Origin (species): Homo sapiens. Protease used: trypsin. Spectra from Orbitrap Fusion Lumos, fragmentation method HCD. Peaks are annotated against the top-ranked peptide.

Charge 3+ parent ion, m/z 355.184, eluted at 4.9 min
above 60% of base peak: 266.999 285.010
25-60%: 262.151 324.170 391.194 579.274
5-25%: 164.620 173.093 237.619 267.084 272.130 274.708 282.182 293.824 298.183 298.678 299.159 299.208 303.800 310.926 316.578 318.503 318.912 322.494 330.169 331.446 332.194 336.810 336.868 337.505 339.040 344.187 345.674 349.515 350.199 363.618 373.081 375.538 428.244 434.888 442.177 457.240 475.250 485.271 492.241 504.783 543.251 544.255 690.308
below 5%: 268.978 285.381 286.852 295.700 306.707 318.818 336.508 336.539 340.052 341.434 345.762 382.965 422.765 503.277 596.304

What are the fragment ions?
y2 +SR (262.151) | y3 +E (391.194) | y4 +T (492.241) | y5 +S (579.274) | b3 +K[+114.0429]LE (485.271) | y4-H2O++ (237.619) | y6-H2O (690.308)

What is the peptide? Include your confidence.
K[+114.0429]LESTESR
Confidence: 0.98